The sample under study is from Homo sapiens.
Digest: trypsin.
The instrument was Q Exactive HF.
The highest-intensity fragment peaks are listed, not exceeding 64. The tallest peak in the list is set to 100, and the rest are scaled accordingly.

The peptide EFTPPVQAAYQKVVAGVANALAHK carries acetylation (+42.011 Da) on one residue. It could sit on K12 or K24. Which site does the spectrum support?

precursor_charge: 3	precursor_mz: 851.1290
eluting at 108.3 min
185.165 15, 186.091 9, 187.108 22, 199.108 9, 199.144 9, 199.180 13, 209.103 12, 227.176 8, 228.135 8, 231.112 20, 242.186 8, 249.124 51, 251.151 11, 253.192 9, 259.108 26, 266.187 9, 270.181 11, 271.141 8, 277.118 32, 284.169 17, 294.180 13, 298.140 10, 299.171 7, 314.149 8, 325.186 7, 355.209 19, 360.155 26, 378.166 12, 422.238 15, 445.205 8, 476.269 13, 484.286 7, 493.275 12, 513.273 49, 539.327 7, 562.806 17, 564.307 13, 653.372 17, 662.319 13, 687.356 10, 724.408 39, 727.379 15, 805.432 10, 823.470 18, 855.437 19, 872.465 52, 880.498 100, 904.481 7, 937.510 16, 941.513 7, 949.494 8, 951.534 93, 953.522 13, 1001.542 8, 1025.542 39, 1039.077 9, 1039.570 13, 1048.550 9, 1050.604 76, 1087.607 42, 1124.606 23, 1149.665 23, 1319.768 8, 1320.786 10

The modification resides on K12; written in full, EFTPPVQAAYQK(+42.01)VVAGVANALAHK. The assignment to K12 agrees with y9 at 880.498, y10 at 951.534 and y11 at 1050.604, while the assignment to K24 does not.

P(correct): 90%
Peak annotations: {"284.17": "y2", "355.21": "y3", "539.33": "y5", "653.37": "y6", "724.41": "y7", "823.47": "y8", "880.50": "y9", "951.53": "y10", "476.27": "y10^2", "1050.60": "y11", "1149.67": "y12", "1319.77": "y13", "1039.08": "y20^2", "1087.61": "y21^2", "277.12": "b2", "378.17": "b3", "259.11": "b2-H2O", "360.16": "b3-H2O", "249.12": "a2", "199.11": "internal TP", "199.14": "internal VV", "209.10": "internal AH", "228.14": "internal VQ", "242.19": "internal K(+42.01)V-CO", "270.18": "internal K(+42.01)V", "271.14": "internal QAA", "294.18": "internal PPV", "299.17": "internal QK(+42.01)", "325.19": "internal PVQ", "422.24": "internal PPVQ", "493.28": "internal PPVQA", "1039.57": "y20^2 13C"}